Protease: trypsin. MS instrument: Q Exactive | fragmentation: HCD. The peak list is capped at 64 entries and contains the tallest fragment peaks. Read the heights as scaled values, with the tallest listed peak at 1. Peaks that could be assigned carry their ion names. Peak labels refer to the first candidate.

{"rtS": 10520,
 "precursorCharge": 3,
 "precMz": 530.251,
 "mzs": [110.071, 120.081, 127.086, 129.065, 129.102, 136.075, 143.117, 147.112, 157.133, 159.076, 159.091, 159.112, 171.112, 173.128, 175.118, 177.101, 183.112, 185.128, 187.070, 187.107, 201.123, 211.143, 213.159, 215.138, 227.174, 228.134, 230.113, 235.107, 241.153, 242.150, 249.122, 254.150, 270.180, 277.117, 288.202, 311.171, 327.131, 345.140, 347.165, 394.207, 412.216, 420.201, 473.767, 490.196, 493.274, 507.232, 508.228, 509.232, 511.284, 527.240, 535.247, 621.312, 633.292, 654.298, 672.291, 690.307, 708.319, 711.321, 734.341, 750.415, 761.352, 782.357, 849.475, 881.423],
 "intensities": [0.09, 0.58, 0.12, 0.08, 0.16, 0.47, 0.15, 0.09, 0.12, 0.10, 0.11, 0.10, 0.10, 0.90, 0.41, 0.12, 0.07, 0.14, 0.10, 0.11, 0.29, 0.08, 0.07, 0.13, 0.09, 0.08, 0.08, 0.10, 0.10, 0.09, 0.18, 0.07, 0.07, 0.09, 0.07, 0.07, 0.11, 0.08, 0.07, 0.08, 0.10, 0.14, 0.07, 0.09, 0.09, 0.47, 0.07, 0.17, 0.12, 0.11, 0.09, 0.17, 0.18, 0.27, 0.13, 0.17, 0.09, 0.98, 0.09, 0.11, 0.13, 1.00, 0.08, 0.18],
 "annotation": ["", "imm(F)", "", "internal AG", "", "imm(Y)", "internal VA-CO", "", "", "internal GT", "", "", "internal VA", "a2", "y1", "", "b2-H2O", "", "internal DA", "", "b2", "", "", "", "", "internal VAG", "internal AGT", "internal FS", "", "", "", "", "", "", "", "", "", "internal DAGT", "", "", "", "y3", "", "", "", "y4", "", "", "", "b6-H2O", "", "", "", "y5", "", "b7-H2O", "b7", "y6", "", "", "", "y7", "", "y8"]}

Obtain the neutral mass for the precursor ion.
1587.731 Da, found by subtracting 1.00728 from the m/z and multiplying the difference by 3.

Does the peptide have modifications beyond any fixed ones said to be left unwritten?
Modifications to report: none.

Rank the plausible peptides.
SIDAGTYVAGFSNMR
Posterior probability: 99%

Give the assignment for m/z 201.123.
m/z 201.123 is identified as b2, representing the first 2 residues (SI), charge 1+.

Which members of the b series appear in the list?
b2 and b7.

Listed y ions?
y1, y3, y4, y5, y6, y7 and y8.

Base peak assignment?
The annotation at m/z 782.357 is y7, which stands for the last 7 residues (AGFSNMR), charge 1+.